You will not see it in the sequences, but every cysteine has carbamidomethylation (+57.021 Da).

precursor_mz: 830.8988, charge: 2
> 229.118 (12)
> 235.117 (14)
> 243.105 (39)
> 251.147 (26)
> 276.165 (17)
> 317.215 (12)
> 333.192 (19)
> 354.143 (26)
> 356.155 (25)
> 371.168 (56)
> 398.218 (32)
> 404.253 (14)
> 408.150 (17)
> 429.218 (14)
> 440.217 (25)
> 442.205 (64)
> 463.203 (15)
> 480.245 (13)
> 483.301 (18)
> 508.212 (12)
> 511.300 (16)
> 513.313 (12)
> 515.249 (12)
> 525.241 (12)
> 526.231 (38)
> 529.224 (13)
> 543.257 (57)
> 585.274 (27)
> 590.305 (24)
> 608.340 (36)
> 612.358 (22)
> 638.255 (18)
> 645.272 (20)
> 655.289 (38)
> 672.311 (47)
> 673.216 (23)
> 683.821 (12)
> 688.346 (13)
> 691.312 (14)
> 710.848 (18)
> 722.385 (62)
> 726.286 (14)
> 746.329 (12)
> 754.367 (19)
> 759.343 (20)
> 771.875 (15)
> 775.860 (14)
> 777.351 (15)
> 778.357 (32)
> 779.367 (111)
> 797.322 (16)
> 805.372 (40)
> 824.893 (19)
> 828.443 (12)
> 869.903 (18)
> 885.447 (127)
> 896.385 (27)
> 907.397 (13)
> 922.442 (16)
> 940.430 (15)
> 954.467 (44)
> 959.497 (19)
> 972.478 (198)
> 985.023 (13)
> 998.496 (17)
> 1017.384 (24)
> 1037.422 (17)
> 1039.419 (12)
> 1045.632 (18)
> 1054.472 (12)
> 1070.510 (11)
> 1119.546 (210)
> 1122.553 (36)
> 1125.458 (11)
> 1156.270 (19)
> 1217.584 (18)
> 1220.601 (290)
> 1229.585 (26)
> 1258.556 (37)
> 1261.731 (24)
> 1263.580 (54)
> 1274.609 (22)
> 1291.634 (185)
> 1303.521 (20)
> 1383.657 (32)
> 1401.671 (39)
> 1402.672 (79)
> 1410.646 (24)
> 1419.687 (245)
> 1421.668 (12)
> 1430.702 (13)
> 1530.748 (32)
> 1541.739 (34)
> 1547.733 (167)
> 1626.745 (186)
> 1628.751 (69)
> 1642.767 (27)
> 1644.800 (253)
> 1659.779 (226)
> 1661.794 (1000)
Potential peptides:
1) IHFIENEGMAWGTR (90%)
Mods: none; Elemental formula: C74H109N21O21S; Calculated monoisotopic mass: 1659.7828 Da; Organism: Flavobacterium johnsoniae; Measured neutral mass: 1659.783 Da; Order not fixed by the main ion series: E5-N6, G8-M9, A10-W11, T13-R14
Matched peaks: y2 (276.165), y3 (333.192), y5 (590.305), y7 (778.357), y8 (907.397), y11 (1263.580), y12 (1410.646), y13 (1547.733), b2 (251.147), b3 (398.218), b4 (511.300), b8-H2O (922.442), b9-NH3 (1054.472)
Likely interfering peptide: NQQATFSYNGFSGIK, 2+, precursor 831.40. Ions: y3 (317.215), b3 (371.168), y4 (404.253), b4 (442.205), y6 (608.340), y7 (722.385), b7 (777.351), y8 (885.447), y9 (972.478), y10 (1119.546), y12 (1291.634), y13 (1419.687)

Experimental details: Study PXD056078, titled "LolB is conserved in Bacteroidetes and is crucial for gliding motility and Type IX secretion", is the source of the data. The sample originates from Flavobacterium johnsoniae. The peptides result from digestion with trypsin. Instrument used: timsTOF Pro.